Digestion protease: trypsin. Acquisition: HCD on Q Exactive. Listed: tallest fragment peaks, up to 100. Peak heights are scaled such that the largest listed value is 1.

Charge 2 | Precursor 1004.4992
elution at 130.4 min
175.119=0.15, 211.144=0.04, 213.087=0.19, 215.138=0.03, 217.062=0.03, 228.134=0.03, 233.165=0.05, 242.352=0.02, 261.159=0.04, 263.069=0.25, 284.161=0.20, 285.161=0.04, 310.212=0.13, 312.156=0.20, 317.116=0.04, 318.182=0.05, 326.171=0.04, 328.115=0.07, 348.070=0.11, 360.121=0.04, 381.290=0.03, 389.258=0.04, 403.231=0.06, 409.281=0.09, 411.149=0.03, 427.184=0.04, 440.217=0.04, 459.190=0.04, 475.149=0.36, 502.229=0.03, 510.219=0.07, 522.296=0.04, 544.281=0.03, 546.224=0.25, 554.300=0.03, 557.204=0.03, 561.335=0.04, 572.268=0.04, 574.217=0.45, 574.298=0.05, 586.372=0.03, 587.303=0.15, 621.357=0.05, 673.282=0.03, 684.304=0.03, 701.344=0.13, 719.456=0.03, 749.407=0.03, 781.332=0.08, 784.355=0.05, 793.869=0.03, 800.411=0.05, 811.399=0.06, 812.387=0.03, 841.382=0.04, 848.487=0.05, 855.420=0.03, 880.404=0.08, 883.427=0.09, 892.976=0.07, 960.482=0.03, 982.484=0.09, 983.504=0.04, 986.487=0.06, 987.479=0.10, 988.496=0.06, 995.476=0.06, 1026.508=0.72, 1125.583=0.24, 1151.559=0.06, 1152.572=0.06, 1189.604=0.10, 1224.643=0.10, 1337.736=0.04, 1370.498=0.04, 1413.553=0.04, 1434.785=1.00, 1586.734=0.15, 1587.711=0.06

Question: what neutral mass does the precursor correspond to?
2006.984 Da, i.e. (m/z − 1.00728) × 2.

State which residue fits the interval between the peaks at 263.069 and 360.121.
Here the gap is 97.052, a match for proline (P) with its residue mass of 97.053.

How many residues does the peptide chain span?
Its length is 18 residues.

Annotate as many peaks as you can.
mz,ion
587.303,y5
701.344,y6 +N
800.411,y7 +V
1026.508,y9 +PE
1125.583,y10 +V
1224.643,y11 +V
1337.736,y12 +L
1434.785,y13 +P
263.069,b2 +M[Oxidation]D
360.121,b3 +P
475.149,b4 +D
574.217,b5 +V
784.355,b7 +PL
883.427,b8 +V
982.484,b9 +V
411.149,b4-CH4SO
510.219,b5-CH4SO
546.224,a5
211.144,int(PL)
213.087,int(DP)
310.212,int(VPL)
312.156,int(PDV)
326.171,int(VPE)
328.115,int(DPD)
409.281,int(VPLV)
427.184,int(DPDV)
522.296,int(PDVPL)
621.357,int(PDVPLV)

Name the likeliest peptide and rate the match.
M[Oxidation]DPDVPLVVPEVNPEDVK
Confidence: 99%
Lower-ranked matches: none